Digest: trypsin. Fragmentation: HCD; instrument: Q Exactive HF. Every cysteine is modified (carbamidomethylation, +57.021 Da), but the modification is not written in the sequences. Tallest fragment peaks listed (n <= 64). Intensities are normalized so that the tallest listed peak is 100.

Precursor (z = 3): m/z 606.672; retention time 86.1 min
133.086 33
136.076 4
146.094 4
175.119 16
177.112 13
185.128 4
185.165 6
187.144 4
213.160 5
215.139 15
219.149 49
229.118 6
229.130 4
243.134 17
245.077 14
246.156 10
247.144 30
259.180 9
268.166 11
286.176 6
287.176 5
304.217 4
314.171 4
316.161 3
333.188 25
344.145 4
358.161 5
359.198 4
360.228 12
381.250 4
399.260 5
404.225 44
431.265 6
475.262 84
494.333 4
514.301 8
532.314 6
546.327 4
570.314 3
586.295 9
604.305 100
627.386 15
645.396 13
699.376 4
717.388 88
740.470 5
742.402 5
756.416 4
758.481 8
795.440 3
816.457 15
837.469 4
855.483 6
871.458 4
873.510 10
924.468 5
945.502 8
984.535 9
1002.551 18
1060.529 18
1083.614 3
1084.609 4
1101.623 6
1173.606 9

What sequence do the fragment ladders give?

Converting the precursor at m/z 606.672 (3+) to neutral mass gives 1816.994 Da.

Reading the y ions from the C-terminus, with water plus a proton (19.018) as the start:
y1 175.119: +156.101 = R
y2 246.156: +71.037 = A
y3 333.188: +87.032 = S
y4 404.225: +71.037 = A
y5 475.262: +71.037 = A
y6 604.305: +129.043 = E
y7 717.388: +113.083 = L/I
y8 816.457: +99.069 = V
y9 945.502: +129.045 = E
y10 1060.529: +115.027 = D
y11 1173.606: +113.077 = L/I
What remains between the final y ion and the whole peptide (MH+)? 644.40 = a stretch that the mass alone does not identify

With a proton (1.007) as the starting point, the b ladder from the N-terminus reads:
b2 247.144: +246.137 = a gap that could be F + V
b3 360.228: +113.084 = L/I
b4 431.265: +71.037 = A
b5 532.314: +101.049 = T
b6 645.396: +113.082 = L/I
b7 758.481: +113.085 = L/I
b8 873.510: +115.029 = D
b9 1002.551: +129.041 = E
b10 1101.623: +99.072 = V

So far the sequence reads [246.137 Da]LATLLDEVLEAASAR, with masses in place of the unread parts. Leu and Ile weigh the same, so both are written L.

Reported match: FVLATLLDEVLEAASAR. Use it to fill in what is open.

- FV: calculated 246.137, observed 246.137
The whole peptide comes to 1816.993 Da, against 1816.994 measured.

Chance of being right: 99%
Fragment ions: 175.119 -> y1; 185.128 -> LA internal; 185.165 -> VL-CO internal; 187.144 -> TL-CO internal; 213.160 -> VL internal; 215.139 -> TL internal; 219.149 -> a2; 229.118 -> LD internal; 243.134 -> LE internal; 245.077 -> DE internal; 246.156 -> y2; 247.144 -> b2; 268.166 -> LAT-H2O internal; 286.176 -> LAT internal; 314.171 -> LEA internal; 316.161 -> y3-NH3; 333.188 -> y3; 344.145 -> DEV internal; 358.161 -> LDE internal; 359.198 -> y7++; 360.228 -> b3; 399.260 -> LATL internal; 404.225 -> y4; 431.265 -> b4; 475.262 -> y5; 514.301 -> b5-H2O; 532.314 -> b5; 586.295 -> y6-H2O; 604.305 -> y6; 627.386 -> b6-H2O; 645.396 -> b6; 699.376 -> y7-H2O; 717.388 -> y7; 740.470 -> b7-H2O; 758.481 -> b7; 816.457 -> y8; 873.510 -> b8; 945.502 -> y9; 984.535 -> b9-H2O; 1002.551 -> b9; 1060.529 -> y10; 1083.614 -> b10-H2O; 1084.609 -> b10-H2O iso1; 1101.623 -> b10; 1173.606 -> y11